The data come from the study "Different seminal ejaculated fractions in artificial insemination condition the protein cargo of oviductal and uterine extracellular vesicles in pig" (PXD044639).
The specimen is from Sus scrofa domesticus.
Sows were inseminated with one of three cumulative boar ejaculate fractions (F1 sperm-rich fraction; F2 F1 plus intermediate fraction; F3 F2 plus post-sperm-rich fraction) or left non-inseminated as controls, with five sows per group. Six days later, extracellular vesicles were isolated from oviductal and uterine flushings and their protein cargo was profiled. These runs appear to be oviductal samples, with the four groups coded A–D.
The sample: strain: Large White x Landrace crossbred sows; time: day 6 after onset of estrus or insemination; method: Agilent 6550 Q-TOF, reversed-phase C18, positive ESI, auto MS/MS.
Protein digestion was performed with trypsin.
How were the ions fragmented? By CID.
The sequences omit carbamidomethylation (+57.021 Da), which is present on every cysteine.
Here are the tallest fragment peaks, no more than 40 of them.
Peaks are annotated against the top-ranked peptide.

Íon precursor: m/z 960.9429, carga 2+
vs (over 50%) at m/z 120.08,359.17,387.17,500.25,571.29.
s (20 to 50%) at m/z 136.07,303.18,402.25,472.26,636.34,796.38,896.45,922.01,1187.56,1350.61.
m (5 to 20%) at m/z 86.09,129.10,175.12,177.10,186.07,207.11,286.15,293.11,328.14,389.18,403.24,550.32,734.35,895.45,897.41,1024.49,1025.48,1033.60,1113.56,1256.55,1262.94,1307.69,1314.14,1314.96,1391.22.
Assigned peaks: 175.12 is y1 +R, 303.18 is y2 +Q, 402.25 is y3 +V, 636.34 is y5 +SF, 796.38 is y6 +C, 895.45 is y7 +V, 1024.49 is y8 +E, 1187.56 is y9 +Y, 1350.61 is y10 +Y, 387.17 is b4, 500.25 is b5 +L, 571.29 is b6 +A, 734.35 is b7 +Y, 897.41 is b8 +Y, 286.15 is y2-NH3, 359.17 is a4, 293.11 is int. YE, 86.09 is L/I immonium, 120.08 is F immonium, 136.07 is Y immonium
Shortlist:
1. [-17.0265]-QAGFLAYYEVCSFVQR (0.99)
PTMs: cyclisation to pyroglutamate on the N-terminus
Share of listed intensity explained: 76%
Observed mass: 1919.871 Da
Stretches of unproven order: Q1-F4, S12-F13